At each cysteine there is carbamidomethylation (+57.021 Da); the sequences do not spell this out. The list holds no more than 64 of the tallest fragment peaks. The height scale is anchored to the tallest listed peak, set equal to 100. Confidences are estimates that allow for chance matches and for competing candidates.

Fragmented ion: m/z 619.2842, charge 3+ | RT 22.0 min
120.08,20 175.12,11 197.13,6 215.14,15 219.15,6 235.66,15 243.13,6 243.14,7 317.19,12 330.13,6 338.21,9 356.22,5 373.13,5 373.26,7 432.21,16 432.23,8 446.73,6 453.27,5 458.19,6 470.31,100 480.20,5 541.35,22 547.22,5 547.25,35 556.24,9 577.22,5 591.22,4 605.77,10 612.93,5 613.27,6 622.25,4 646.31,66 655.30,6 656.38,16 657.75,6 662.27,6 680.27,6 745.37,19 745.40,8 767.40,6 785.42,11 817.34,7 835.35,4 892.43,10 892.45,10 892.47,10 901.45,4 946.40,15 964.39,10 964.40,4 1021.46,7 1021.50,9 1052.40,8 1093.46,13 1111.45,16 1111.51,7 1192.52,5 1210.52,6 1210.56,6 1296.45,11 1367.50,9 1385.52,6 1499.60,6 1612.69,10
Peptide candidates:
  GGGTYADNVEFVVDDAAR: very high, 99%
Formula: C79H118N22O30
Error: -4.1 ppm
Share of listed intensity explained: 41%
Bonds covered: 9 of 17
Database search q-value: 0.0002
Observed mass: 1854.831 Da
Residues the ladder does not order: G1-D7, N8-V9
Peaks accounted for: {"y6": 646.31, "y5": 547.25, "imm(F)": 120.08, "y7": 745.37, "y4": 432.21, "b11": 1111.45, "b10-H2O": 946.40, "b11-H2O": 1093.46, "y3": 317.19, "y1": 175.12, "y8": 892.45, "y9": 1021.50, "b9-H2O": 817.34, "internal DNVE": 458.19, "b12": 1210.52, "precursor-H2O^3+": 613.27, "internal VDD": 330.13, "y8^2+": 446.73, "b12-H2O": 1192.52, "b9": 835.35, "b7": 622.25, "b10": 964.40}

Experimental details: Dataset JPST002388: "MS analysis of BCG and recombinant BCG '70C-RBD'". enzyme=trypsin. Instrument: TripleTOF 5600.